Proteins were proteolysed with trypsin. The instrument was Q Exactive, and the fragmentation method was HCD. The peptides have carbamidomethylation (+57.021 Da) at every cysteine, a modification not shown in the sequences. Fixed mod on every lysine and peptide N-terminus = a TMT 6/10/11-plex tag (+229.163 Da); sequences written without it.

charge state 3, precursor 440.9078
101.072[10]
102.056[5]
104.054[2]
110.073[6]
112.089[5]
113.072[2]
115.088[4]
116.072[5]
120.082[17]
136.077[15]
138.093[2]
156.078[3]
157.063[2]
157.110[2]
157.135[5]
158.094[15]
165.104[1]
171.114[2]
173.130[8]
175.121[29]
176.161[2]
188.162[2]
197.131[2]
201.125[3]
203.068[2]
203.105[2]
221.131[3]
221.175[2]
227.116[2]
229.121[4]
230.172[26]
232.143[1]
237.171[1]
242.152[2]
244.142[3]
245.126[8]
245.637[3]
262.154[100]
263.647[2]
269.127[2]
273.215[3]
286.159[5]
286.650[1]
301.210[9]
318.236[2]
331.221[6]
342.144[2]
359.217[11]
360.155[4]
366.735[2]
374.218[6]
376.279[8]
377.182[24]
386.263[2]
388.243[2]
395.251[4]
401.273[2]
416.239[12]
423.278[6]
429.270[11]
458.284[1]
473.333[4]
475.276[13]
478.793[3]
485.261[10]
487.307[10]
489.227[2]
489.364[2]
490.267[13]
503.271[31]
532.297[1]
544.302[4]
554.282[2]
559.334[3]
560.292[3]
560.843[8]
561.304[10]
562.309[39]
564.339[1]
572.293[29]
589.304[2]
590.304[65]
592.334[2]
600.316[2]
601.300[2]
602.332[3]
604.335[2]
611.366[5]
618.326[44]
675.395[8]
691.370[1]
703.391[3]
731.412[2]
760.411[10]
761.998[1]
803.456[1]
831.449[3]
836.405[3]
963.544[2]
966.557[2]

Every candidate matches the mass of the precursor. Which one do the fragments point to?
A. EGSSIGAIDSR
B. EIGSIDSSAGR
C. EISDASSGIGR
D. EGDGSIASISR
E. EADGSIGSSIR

A, peptide EGSSIGAIDSR. Looking at matched b and y ions, we get 15 for A, 3 for B, 4 for C, 4 for D and 2 for E.

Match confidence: very high
Matched peaks: 175.121 is y_1 | 262.154 is y_2 | 377.182 is y_3 | 490.267 is y_4 | 245.637 is y_4^2 | 561.304 is y_5 | 618.326 is y_6 | 731.412 is y_7 | 359.217 is b_1 | 416.239 is b_2 | 503.271 is b_3 | 590.304 is b_4 | 703.391 is b_5 | 760.411 is b_6 | 831.449 is b_7 | 157.110 is y_1-H2O | 158.094 is y_1-NH3 | 244.142 is y_2-H2O | 245.126 is y_2-NH3 | 360.155 is y_3-NH3 | 600.316 is y_6-H2O | 601.300 is y_6-NH3 | 485.261 is b_3-H2O | 572.293 is b_4-H2O | 331.221 is a_1 | 388.243 is a_2 | 475.276 is a_3 | 562.309 is a_4 | 675.395 is a_5 | 803.456 is a_7 | 171.114 is int. IG | 173.130 is int. SI-CO | 201.125 is int. SI | 203.068 is int. DS | 229.121 is int. ID | 242.152 is int. IGA | 102.056 is Imm-E | 112.089 is Imm-R-NH3 | 230.172 is intact tag
Apparently also in the isolation window: AQYEDIAQR, 3+, precursor 441.57. Ions: 374.218 is y_3 | 429.270 is b_2 | 487.307 is y_4 | 592.334 is b_3 | 602.332 is y_5 | 836.405 is b_5